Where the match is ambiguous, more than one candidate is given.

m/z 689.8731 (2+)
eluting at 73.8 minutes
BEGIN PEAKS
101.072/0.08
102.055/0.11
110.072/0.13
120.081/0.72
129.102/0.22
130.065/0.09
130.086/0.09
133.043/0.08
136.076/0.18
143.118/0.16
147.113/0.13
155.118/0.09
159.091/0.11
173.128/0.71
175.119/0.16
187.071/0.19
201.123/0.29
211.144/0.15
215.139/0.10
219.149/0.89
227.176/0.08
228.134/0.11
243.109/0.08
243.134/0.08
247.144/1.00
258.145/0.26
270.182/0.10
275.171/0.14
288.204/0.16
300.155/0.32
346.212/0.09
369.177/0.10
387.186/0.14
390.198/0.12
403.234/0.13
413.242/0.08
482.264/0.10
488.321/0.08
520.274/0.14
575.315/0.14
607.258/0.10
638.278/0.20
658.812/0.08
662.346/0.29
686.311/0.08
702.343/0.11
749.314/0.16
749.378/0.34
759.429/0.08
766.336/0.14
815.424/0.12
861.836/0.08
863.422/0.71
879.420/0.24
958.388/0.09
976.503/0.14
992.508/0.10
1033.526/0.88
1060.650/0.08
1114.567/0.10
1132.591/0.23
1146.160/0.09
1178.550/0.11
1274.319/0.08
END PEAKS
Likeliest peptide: VFVGLNSSGTELR (prob. 99%)
Molecular formula: C60H99N17O20
Monoisotopic mass: 1377.7252 Da
Intensity explained: 50%
Bonds covered: 9 of 12
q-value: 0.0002
Protein's organism: Dicentrarchus labrax
Precursor neutral mass: 1377.732 Da
Fragment ions:
102.055: E immonium
120.081: F immonium
175.119: y1+
215.139: int. EL-CO
219.149: a2+
228.134: int. LN
243.134: int. EL
247.144: b2+
270.182: int. VGL
288.204: y2+
346.212: b3+
403.234: b4+
575.315: y5+
662.346: y6+
749.378: y7+
863.422: y8+
976.503: y9+
1033.526: y10+
1132.591: y11+

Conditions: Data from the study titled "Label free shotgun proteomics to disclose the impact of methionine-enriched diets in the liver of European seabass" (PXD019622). Sample organism: Dicentrarchus labrax. The sample: material: liver; time: 85 days of feeding. Digestion enzyme: trypsin. The instrument was Q Exactive.